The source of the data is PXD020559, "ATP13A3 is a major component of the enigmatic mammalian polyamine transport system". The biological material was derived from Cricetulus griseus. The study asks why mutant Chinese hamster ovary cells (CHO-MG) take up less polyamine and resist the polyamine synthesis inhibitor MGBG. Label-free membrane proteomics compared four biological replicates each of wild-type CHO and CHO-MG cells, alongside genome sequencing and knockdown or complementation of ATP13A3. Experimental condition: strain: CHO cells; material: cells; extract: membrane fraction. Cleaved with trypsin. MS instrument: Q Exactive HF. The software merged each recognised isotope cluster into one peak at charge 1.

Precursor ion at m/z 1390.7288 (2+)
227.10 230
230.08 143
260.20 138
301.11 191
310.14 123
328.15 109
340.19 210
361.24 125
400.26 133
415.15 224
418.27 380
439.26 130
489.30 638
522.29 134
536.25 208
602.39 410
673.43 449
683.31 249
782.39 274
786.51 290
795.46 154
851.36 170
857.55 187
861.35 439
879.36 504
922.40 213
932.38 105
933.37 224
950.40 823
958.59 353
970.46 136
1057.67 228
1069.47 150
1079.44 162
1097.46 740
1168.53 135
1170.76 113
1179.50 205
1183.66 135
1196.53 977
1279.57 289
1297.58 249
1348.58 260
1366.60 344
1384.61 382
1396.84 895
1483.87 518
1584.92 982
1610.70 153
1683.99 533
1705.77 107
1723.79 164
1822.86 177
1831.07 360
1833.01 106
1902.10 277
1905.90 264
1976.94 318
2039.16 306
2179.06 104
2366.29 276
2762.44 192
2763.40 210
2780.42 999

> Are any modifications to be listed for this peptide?
Negative.

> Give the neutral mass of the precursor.
From (m/z − 1.00728) × 2 we get 2779.443 Da.

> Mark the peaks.
internal PE = 227.10, b2+ = 230.08, y2+ = 260.20, b3+ = 301.11, internal PET = 328.15, internal PEI = 340.19, y3+ = 361.24, y4-H2O+ = 400.26, b4+ = 415.15, y4+ = 418.27, internal PEIV = 439.26, y5+ = 489.30, internal PETHA = 536.25, y6+ = 602.39, y7+ = 673.43, internal PETHAF = 683.31, y8+ = 786.51, a8+ = 851.36, y9+ = 857.55, b8-H2O+ = 861.35, b8+ = 879.36, a9+ = 922.40, b9-H2O+ = 932.38, b9-NH3+ = 933.37, b9+ = 950.40, y10+ = 958.59, y11+ = 1057.67, a10+ = 1069.47, b10+ = 1097.46, y12+ = 1170.76, b11-NH3+ = 1179.50, y23++ = 1183.66, b11+ = 1196.53, b12-H2O+ = 1279.57, b12+ = 1297.58, b13-H2O+ = 1366.60, b13+ = 1384.61, y14+ = 1396.84, y15+ = 1483.87, y16+ = 1584.92, b15+ = 1610.70, y17+ = 1683.99, b16-H2O+ = 1705.77, b16+ = 1723.79, b17+ = 1822.86, y18+ = 1831.07, y19+ = 1902.10, b18-H2O+ = 1905.90, b19-H2O+ = 1976.94, y20+ = 2039.16, b21+ = 2179.06, y23+ = 2366.29

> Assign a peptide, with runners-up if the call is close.
  NDANPETHAFVTSPEIVTALAIAGTLK (0.99)

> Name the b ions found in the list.
b2, b3, b4, b8, b9, b10, b11, b12, b13, b15, b16, b17 and b21.

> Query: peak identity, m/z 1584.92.
Peak at m/z 1584.92, assigned y16+: the last 16 residues (TSPEIVTALAIAGTLK), charge 1+.

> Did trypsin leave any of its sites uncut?
Missed sites: 0.

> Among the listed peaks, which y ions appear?
y2, y3, y4, y5, y6, y7, y8, y9, y10, y11, y12, y14, y15, y16, y17, y18, y19, y20 and y23.